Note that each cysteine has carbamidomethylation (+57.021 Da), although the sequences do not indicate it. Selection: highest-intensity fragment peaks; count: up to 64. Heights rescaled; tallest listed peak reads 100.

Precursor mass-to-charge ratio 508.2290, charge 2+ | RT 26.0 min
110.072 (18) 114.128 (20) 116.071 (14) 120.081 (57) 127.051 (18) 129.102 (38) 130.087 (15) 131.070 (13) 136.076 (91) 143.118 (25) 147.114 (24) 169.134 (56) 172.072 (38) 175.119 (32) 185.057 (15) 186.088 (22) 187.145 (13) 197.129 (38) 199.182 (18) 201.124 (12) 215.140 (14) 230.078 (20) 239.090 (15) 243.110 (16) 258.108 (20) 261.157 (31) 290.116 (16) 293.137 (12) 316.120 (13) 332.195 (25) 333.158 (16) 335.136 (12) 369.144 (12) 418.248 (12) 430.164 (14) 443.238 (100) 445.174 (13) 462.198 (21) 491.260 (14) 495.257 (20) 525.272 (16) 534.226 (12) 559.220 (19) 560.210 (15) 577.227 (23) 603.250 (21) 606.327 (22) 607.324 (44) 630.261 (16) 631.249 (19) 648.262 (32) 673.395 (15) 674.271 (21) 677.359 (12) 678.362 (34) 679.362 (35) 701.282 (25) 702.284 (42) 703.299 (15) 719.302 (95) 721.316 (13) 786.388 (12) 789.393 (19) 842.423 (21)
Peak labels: 147.114 -> y1, 261.157 -> y3, 332.195 -> y4, 495.257 -> y5, 786.388 -> y7, 230.078 -> b2, 129.102 -> y1-H2O, 130.087 -> y1-NH3, 136.076 -> imm. Y
Candidate peptides:
1) DNTW[Trp->Kynurenin]YAGGK	0.75
Observed mass: 1014.443 Da

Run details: Enzyme used for proteolysis: trypsin. Spectra were acquired by HCD fragmentation; the instrument was Orbitrap Exploris 240.